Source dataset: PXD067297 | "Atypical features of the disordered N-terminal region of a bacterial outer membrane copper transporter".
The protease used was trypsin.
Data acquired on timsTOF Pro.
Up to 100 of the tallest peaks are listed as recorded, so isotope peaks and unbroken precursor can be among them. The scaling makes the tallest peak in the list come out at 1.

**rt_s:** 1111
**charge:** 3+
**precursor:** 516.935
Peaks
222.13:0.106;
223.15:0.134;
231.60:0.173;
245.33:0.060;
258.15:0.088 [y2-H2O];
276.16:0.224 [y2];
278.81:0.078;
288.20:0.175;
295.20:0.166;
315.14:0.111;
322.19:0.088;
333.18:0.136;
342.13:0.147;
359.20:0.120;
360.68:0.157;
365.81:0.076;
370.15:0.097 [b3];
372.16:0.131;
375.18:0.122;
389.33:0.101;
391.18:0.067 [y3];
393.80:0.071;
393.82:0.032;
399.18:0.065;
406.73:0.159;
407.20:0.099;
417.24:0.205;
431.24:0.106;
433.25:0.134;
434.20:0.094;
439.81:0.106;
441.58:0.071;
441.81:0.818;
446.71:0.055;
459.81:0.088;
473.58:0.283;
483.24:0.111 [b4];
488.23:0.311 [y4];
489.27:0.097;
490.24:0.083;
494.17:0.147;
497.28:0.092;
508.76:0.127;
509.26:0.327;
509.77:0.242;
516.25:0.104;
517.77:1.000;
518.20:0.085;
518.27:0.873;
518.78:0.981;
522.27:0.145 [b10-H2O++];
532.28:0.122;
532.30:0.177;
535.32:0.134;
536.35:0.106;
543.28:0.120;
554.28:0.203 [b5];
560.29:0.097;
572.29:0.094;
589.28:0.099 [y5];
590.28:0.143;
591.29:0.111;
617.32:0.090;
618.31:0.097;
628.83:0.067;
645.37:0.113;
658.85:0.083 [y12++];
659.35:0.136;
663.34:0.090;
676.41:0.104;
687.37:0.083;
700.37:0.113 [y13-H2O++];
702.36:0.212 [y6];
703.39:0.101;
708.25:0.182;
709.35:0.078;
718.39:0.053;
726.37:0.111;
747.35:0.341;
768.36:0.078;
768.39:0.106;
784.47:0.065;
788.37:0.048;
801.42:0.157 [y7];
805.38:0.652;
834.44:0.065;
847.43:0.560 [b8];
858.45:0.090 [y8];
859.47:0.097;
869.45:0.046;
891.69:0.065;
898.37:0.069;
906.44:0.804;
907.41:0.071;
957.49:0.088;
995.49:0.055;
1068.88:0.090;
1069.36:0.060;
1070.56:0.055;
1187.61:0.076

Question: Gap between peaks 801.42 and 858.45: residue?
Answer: Taking the difference yields 57.03, in agreement with glycine (G), residue mass 57.02.

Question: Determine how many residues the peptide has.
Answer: Residue count: 14.

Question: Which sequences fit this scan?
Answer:
1) MTHIAHGVITPDEK: 0.99

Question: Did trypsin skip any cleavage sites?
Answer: No missed sites.